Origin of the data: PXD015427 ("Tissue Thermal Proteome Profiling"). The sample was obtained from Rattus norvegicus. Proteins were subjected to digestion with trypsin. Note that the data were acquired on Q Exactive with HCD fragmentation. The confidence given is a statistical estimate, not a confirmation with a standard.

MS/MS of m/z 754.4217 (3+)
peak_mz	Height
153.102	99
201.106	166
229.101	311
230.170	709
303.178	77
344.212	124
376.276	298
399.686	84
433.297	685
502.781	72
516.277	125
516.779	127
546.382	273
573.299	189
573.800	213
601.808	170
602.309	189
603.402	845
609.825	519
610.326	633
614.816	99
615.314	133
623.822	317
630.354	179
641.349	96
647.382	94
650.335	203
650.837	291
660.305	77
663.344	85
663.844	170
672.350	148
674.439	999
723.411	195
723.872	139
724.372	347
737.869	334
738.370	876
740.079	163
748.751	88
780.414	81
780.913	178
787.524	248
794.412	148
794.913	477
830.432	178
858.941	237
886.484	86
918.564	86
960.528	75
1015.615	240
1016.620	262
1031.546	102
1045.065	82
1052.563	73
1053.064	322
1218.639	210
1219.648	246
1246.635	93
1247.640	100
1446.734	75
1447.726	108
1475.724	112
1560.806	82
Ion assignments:
  201.106 int(PM-28)
  229.101 int(PM)
  230.170 intact tag
  344.212 b1
  376.276 y1
  433.297 y2
  516.277 b7^2+
  516.779 b7^2+ 13C
  546.382 y3
  573.299 b8^2+
  573.800 b8^2+ 13C
  603.402 y4
  614.816 b9-18^2+
  615.314 b9-17^2+
  623.822 b9^2+
  630.354 b3-17
  647.382 b3
  663.344 b10-18^2+
  672.350 b10^2+
  674.439 y5
  737.869 b11^2+
  748.751 precursor-17^3+
  787.524 y6
  794.412 b12^2+
  918.564 y7
  1015.615 y8
  1016.620 y8 13C
  1031.546 b7
  1218.639 a9
  1219.648 a9 13C
  1246.635 b9
  1247.640 b9 13C
Hits:
* [+229.1629]-NFRPGTENTPMIAGLGK[+229.1629]: secure
Modifications: a TMT 6/10/11-plex tag on the N-terminus and a TMT 6/10/11-plex tag on K17; Calculated monoisotopic mass: 2260.2404 Da; Cleavages seen: 12 of 16; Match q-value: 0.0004; Organism: Rattus norvegicus; Stretches of unproven order: F2-R3, P4-E7